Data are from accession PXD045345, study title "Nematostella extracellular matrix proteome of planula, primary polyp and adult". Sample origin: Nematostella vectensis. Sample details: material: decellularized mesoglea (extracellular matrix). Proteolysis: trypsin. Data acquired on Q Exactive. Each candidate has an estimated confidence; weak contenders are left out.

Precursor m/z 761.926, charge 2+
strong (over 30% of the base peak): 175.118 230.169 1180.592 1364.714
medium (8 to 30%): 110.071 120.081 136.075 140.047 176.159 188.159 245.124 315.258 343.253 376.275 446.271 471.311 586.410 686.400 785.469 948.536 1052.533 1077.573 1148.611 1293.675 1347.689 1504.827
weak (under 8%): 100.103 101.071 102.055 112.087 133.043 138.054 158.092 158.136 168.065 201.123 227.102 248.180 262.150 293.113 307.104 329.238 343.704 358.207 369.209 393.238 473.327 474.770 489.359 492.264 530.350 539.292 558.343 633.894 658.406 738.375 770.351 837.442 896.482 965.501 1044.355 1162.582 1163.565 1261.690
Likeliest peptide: [TMT6plex]-IQSQVYEALSR (prob. 0.99)
Elemental formula: C64[13C]4H112N17[15N]O21
Calculated monoisotopic mass: 1521.8354 Da
Share of listed intensity explained: 66%
Bonds covered: 10 of 10
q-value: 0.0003
Protein: Nuclear pore complex protein Nup155 (NEMVEDRAFT_v1g142315, A7T1X3)
Position in protein: 385-395
Species: Nematostella vectensis
Precursor neutral mass: 1521.837 Da
Order taken from the database: none
Annotated peaks: 101.071 (imm(Q)) | 102.055 (imm(E)) | 112.087 (imm(R-NH3)) | 136.075 (imm(Y)) | 158.092 (y1-NH3) | 175.118 (y1) | 201.123 (internal-LS) | 230.169 (intact tag) | 245.124 (y2-NH3) | 262.150 (y2) | 293.113 (internal-YE) | 315.258 (a1) | 343.253 (b1) | 358.207 (y3-NH3) | 446.271 (y4) | 471.311 (b2) | 530.350 (a3) | 558.343 (b3) | 658.406 (a4) | 686.400 (b4) | 738.375 (y6) | 785.469 (b5) | 837.442 (y7) | 948.536 (b6) | 965.501 (y8) | 1052.533 (y9) | 1077.573 (b7) | 1148.611 (b8) | 1162.582 (y10-H2O) | 1163.565 (y10-NH3) | 1180.592 (y10) | 1261.690 (b9)